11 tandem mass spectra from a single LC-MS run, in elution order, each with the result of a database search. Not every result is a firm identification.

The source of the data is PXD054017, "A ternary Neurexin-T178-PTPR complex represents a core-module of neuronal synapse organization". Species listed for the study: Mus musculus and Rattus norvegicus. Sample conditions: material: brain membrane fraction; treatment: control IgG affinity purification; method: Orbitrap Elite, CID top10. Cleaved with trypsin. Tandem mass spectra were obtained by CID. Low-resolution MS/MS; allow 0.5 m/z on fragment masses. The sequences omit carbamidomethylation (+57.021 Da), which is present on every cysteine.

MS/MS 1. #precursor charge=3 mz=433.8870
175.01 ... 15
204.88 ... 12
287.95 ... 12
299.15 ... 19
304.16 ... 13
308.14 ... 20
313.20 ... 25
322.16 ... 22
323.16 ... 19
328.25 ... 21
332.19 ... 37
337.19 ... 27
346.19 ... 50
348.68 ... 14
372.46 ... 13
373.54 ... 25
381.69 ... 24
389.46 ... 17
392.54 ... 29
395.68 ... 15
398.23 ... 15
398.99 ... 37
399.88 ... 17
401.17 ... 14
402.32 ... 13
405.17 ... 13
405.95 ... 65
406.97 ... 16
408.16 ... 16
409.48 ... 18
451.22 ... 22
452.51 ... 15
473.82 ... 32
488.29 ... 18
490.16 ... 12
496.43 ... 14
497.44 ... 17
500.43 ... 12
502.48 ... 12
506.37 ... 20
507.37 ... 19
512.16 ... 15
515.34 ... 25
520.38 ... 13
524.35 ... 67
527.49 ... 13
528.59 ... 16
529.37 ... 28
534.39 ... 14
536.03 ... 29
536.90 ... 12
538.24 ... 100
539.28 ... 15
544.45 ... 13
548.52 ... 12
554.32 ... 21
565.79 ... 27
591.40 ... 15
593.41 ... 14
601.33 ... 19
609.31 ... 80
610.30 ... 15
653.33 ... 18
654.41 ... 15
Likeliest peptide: [Formyl]-SHTLSHASYLR, moderate, 65% or S[Formyl]HTLSHASYLR, very low, 20%
What each peak is for the first candidate:
175.01,y1
346.19,b6(2+)
381.69,b7(2+)
451.22,y3
473.82,y8(2+)
524.35,y9(2+)
538.24,y4
539.28,y4 M+1
554.32,b5 or b10-H2O(2+)
609.31,y5
610.30,y5 M+1

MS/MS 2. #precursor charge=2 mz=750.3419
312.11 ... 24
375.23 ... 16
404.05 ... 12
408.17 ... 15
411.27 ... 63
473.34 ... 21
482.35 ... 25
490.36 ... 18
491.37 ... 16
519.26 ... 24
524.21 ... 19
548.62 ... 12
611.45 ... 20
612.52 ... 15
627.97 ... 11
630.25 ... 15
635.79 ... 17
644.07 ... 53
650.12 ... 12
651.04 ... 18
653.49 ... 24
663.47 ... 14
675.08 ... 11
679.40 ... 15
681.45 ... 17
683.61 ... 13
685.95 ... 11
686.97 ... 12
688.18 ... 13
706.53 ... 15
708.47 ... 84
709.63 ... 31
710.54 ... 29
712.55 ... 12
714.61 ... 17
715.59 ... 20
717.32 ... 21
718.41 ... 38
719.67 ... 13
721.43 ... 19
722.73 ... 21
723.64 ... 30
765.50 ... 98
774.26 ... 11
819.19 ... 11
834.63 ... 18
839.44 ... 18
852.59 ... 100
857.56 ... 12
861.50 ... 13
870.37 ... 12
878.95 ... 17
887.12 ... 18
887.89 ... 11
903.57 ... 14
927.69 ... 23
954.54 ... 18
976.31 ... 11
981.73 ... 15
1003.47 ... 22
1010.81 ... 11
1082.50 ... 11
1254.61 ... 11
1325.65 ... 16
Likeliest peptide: MLTAQ[Deamidated]DVSYDEAR, very low, 25% or MLTAQDVSYDEAR with an M+1 precursor, very low, 20%
What each peak is for the first candidate:
375.23,y3
411.27,y7-H2O(2+)
473.34,y4-NH3
490.36,y4
653.49,y5
839.44,y7
954.54,y8
1254.61,b11
1325.65,b12

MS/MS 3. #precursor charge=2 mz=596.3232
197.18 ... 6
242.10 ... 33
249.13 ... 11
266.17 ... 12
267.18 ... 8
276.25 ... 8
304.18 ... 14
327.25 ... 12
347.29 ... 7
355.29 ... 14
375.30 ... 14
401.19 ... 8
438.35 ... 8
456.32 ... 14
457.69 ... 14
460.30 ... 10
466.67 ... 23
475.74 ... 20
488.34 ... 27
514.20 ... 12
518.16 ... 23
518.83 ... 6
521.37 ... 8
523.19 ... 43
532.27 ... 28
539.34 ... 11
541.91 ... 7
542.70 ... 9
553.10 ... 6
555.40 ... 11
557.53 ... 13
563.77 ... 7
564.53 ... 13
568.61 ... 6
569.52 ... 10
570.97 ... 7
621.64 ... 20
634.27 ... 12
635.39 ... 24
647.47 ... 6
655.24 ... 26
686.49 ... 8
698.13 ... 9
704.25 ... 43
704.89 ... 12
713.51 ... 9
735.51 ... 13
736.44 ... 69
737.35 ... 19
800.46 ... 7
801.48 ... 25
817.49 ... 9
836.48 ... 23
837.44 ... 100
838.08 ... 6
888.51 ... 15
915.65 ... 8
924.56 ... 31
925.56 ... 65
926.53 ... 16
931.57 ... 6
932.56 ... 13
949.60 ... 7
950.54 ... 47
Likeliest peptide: GAILTTM[Oxidation]LAT[Formyl]R, high, 90%
Theoretical neutral mass: 1190.6329 Da
Precursor error: -0.9 ppm
Matched intensity: 42%
Bond coverage: 7 of 10
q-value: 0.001
Residues whose order the peaks leave open: G1-I3, T10-R11
What each peak is:
242.10,b3
304.18,y2
327.25,a4
355.29,b4
375.30,y3
438.35,b5-H2O
456.32,b5
475.74,y8(2+)
488.34,y4
539.34,b6-H2O
635.39,y5
686.49,b7-H2O
736.44,y6
737.35,y6 M+1
800.46,b8-NH3
817.49,b8
837.44,y7
888.51,b9
932.56,y8-H2O
950.54,y8

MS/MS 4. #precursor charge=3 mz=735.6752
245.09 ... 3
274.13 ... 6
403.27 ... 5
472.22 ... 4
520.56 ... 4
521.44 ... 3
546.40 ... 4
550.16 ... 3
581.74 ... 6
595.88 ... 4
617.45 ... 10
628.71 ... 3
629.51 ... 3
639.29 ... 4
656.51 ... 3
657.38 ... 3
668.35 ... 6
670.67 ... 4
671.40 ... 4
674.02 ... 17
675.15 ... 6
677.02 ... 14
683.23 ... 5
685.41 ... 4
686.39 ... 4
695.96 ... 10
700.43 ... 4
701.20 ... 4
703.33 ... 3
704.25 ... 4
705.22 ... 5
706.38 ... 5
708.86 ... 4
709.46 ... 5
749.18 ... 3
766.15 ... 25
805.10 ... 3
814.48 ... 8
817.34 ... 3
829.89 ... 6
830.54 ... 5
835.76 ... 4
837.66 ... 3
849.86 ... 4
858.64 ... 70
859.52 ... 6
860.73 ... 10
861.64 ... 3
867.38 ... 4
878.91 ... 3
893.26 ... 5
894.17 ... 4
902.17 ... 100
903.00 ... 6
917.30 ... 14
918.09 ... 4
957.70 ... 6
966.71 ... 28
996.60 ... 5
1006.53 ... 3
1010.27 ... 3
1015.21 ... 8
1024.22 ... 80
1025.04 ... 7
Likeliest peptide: SADESGQALLAASHYAS[Formyl]DEVR, moderate, 70%
What each peak is:
617.45,y11(2+)
674.02,y12(2+)
677.02,y19-H2O(3+)
704.25,y6
766.15,y14(2+)
858.64,y16(2+)
867.38,y7
902.17,y17(2+) or b18(2+)
966.71,y18(2+) or b19(2+)
1024.22,y19(2+)

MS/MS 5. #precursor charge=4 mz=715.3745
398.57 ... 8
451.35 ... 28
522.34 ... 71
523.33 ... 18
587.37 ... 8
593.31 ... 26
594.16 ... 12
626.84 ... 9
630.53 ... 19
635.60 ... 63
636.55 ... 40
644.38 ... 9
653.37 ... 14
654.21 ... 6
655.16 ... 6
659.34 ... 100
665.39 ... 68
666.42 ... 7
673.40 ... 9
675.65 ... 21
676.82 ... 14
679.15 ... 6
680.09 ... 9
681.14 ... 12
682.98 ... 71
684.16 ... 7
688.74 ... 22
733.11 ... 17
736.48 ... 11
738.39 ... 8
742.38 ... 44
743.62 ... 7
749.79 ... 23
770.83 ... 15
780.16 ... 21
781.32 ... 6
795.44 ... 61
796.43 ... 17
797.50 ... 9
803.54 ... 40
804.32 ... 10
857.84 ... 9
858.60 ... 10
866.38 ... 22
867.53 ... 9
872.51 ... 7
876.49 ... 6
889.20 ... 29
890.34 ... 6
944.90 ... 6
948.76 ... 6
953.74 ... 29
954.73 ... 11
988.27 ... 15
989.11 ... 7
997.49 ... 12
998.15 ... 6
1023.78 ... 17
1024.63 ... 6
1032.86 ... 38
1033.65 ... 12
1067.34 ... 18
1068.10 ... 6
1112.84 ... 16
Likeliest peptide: PVHTTILNPHIHLMGDESACIAYIR, high, 90%
Theoretical neutral mass: 2857.4367 Da
Precursor error: +11.2 ppm
Matched intensity: 50%
Bond coverage: 8 of 24
Residues whose order the peaks leave open: P1-N8, P9-H12, L13-D16, E17-S18, Y23-R25
What each peak is:
451.35,y3
522.34,y4
523.33,y4 M+1
593.31,b16(3+)
635.60,y5
665.39,b18(3+)
681.14,b12(2+)
742.38,b20(3+)
749.79,y13(2+)
795.44,y6
796.43,y6 M+1
858.60,b8-H2O
866.38,y7
867.53,y7 M+1
876.49,b8
889.20,b16(2+)
953.74,b17(2+) or y8
988.27,b18-H2O(2+)
997.49,b18(2+)
1023.78,b19-H2O(2+)
1032.86,b19(2+)
1112.84,b20(2+)

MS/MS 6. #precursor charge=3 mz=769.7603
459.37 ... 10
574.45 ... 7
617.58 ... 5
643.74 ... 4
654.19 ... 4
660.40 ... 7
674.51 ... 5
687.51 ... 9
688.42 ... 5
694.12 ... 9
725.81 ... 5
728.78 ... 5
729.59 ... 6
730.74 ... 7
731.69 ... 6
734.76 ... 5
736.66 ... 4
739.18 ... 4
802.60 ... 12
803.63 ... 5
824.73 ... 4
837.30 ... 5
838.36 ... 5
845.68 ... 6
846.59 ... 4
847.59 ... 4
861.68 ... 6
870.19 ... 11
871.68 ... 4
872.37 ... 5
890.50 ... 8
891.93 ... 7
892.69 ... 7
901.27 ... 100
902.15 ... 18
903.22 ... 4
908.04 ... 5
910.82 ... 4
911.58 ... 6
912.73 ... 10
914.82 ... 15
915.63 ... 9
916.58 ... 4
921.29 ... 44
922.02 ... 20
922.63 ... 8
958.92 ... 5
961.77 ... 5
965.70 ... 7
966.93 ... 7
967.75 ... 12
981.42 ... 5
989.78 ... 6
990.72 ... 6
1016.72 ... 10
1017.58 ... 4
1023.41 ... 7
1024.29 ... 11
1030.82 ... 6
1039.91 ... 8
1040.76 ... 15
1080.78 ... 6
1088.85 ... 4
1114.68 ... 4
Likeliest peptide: VFMKPGLPTTFATLDIDGVRK with an M+1 precursor, very high, 99%
Theoretical neutral mass: 2305.2504 Da
Matched intensity: 31%
Bond coverage: 8 of 20
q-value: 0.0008
Residues whose order the peaks leave open: V1-K4, P5-G6, L7-A12, G18-K21
What each peak is:
459.37,y4
574.45,y5
660.40,b6
687.51,y6
688.42,y6 M+1
802.60,y7
803.63,y7 M+1
901.27,y17(2+)
915.63,y8
916.58,y8 M+1
1016.72,y9
1017.58,y9 M+1

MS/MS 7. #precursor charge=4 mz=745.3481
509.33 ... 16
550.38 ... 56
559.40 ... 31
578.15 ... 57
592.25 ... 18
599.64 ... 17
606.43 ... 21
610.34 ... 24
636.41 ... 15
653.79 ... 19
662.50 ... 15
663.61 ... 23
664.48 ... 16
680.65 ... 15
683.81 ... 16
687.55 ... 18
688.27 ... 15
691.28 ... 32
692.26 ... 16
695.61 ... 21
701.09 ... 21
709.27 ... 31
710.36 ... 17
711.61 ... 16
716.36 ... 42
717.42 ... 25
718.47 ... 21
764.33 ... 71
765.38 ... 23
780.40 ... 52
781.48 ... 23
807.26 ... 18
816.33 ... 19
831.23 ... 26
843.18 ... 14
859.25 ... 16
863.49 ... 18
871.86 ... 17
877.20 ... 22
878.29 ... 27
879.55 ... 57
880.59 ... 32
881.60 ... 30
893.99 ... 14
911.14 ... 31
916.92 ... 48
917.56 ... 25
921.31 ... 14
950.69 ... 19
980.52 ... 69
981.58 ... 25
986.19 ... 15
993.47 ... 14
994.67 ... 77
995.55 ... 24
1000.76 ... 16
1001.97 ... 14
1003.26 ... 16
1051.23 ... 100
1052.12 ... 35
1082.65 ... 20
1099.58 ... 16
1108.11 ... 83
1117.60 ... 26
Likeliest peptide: DNPEAAVHIFEGTHEN[Deamidated]PELIWNDSSR, moderate, 65% or DN[Deamidated]PEAAVHIFEGTHENPELIWNDSSR, very low, 5% or DNPEAAVHIFEGTHENPELIWNDSSR with an M+1 precursor, very low, 5%
What each peak is for the first candidate:
578.15,y5
691.28,b13(2+)
764.33,y6
765.38,y6 M+1
1051.23,b19(2+)
1108.11,b20(2+)

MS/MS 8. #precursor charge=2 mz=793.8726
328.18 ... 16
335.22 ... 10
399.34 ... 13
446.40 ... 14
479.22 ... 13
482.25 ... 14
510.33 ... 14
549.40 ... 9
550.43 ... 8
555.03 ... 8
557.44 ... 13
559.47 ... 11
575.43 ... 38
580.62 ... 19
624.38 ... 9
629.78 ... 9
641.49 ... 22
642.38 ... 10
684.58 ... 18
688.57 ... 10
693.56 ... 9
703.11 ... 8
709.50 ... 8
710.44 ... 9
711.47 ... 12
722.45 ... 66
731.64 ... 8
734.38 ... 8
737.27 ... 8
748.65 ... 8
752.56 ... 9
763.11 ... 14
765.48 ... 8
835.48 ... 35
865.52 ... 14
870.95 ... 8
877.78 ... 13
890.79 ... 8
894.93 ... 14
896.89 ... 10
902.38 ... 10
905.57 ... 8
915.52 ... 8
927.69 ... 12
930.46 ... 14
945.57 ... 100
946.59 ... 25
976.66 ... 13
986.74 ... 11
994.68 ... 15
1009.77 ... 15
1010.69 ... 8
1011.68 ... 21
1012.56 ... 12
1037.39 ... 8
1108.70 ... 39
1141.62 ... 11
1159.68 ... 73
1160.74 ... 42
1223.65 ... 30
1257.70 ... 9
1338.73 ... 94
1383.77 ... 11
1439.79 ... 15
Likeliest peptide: no confident match

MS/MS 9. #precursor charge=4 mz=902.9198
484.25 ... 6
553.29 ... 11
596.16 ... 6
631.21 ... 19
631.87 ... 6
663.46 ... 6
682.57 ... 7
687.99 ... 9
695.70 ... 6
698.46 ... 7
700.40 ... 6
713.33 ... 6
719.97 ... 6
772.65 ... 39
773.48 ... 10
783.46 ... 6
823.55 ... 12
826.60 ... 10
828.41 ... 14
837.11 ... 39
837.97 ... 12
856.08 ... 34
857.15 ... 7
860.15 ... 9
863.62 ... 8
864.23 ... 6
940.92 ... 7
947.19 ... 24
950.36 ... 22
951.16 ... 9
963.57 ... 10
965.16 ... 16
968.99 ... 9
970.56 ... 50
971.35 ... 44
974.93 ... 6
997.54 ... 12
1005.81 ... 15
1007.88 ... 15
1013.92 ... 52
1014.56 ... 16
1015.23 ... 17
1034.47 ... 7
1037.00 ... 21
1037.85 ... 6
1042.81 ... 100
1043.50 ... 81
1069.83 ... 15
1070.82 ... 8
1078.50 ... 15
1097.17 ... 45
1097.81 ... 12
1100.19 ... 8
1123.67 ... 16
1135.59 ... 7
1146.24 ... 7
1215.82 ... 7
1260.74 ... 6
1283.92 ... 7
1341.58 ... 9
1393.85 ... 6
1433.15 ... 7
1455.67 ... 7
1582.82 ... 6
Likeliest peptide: [Formyl]-EYYSEADASHCIQQILEAVLHCHQMGVVHR, low, 45% or EYYS[Formyl]EADASHCIQQILEAVLHCHQMGVVHR, very low, 30% or EYYSEADAS[Formyl]HCIQQILEAVLHCHQMGVVHR, very low, 5%
What each peak is for the first candidate:
484.25,b3
553.29,b4-H2O
596.16,y15(3+)
698.46,y6
700.40,b5
772.65,y13(2+)
826.60,y7
837.11,y14(2+)
856.08,b14(2+) or y21(3+)
947.19,y24(3+)
950.36,y16(2+)
963.57,y8
968.99,b16(2+)
970.56,y25(3+)
1013.92,y17(2+) or y26(3+)
1042.81,y27(3+)
1078.50,y18(2+)
1097.17,y28(3+)
1100.19,b28(3+)
1123.67,y9
1260.74,y10
1341.58,b11
1582.82,b13

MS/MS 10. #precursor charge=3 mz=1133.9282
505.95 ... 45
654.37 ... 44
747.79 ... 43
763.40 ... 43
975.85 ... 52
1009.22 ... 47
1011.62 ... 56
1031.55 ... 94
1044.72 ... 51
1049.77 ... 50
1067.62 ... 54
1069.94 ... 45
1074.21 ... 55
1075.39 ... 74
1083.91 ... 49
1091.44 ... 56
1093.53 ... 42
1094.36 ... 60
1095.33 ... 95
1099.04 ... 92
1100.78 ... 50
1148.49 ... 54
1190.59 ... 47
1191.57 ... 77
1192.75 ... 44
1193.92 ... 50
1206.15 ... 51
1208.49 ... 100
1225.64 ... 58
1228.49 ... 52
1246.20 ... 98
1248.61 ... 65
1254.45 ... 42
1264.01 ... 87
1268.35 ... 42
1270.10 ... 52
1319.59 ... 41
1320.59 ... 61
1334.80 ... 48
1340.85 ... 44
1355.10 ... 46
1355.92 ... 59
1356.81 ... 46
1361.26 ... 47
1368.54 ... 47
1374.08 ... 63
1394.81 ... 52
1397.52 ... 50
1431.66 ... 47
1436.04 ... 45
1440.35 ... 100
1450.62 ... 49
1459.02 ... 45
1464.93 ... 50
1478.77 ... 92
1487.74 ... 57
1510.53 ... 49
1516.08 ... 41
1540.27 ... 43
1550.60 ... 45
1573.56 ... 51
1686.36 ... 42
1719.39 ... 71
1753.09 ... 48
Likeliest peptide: ETGIGDVPLVILLDDLSEAGSISELVNGALTCK with an M+1 precursor, low, 40%
What each peak is:
763.40,y7
975.85,b19(2+)
1094.36,b11
1148.49,b23(2+)
1191.57,y11
1192.75,y11 M+1
1320.59,b13
1550.60,b15

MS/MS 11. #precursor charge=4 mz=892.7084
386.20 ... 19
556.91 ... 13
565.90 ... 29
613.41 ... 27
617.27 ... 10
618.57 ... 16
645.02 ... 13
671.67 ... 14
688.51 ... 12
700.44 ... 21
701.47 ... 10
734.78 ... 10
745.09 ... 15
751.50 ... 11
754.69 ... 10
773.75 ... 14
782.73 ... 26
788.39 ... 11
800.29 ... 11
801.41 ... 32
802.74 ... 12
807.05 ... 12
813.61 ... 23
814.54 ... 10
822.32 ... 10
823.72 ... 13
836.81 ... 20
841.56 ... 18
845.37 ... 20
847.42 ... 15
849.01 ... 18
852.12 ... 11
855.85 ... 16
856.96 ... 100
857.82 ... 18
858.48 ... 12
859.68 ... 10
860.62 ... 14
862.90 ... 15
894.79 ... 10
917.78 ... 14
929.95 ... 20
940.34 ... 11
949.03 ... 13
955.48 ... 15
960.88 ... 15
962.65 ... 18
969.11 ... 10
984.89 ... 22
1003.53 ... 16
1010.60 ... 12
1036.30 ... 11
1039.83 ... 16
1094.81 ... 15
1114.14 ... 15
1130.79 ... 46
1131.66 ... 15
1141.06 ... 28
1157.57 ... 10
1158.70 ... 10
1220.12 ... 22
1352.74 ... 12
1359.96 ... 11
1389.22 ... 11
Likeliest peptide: LADFGLAIEVQGEQQAWFGFAGTPGYLSPEVLR with an M+1 precursor, moderate, 65% or LADFGLAIEVEGEQQAWFGFAGTPGYLSPEVLR, very low, 25%
What each peak is for the first candidate:
565.90,y10(2+)
613.41,y5
617.27,b6
645.02,y12(2+)
688.51,b7
700.44,y6
701.47,y6 M+1
801.41,b8
813.61,y7
814.54,y7 M+1
855.85,y16(2+)
949.03,y17(2+)
984.89,y18(2+)
1130.79,y10
1131.66,y10 M+1
1157.57,b11
1359.96,y13